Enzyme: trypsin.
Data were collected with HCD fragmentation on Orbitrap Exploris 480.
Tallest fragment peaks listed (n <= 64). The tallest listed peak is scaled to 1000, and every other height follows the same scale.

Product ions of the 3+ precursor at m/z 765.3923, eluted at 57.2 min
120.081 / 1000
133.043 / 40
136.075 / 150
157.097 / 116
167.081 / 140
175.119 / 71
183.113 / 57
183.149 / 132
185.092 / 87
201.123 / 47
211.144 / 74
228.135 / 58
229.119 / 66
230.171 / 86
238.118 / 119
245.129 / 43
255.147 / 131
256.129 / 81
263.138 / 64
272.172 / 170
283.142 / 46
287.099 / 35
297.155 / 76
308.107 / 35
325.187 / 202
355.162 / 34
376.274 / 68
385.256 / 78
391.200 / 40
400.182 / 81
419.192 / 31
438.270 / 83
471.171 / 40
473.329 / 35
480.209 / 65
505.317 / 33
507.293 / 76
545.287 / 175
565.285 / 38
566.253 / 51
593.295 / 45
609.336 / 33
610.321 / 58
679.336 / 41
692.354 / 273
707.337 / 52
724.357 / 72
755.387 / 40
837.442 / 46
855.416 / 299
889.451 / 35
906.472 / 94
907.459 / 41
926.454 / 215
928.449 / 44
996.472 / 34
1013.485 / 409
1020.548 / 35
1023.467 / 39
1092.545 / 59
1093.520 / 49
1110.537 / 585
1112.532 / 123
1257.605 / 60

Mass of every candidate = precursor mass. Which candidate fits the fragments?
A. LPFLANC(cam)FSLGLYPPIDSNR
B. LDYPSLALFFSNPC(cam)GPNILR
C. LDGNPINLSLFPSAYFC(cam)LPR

Option C: LDGNPINLSLFPSAYFC(cam)LPR. b and y ions matched to peaks: 2 for A, 3 for B and 15 for C.

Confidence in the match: 99%
Peak assignments: 120.081 = immonium F | 133.043 = immonium C(cam) | 136.075 = immonium Y | 157.097 = int(PS-CO) | 167.081 = int(PS-H2O) | 175.119 = y1 | 183.149 = int(PI-CO) | 185.092 = int(PS) | 201.123 = a2 | 211.144 = int(PI) | 228.135 = int(IN) | 229.119 = b2 | 238.118 = int(PSA-H2O) | 245.129 = int(FP) | 255.147 = y2-NH3 | 256.129 = int(PSA) | 272.172 = y2 | 287.099 = int(DGN) | 308.107 = int(FC(cam)) | 325.187 = int(NPI) | 385.256 = y3 | 400.182 = b4 | 419.192 = int(PSAY) | 438.270 = int(PINL) | 471.171 = int(YFC(cam)) | 480.209 = b5-NH3 | 545.287 = y4 | 593.295 = b6-NH3 | 610.321 = b6 | 692.354 = y5 | 707.337 = b7-NH3 | 724.357 = b7 | 837.442 = b8 | 855.416 = y6 | 906.472 = b9-H2O | 907.459 = b9-NH3 | 926.454 = y7 | 1013.485 = y8 | 1093.520 = y9-NH3 | 1110.537 = y9 | 1257.605 = y10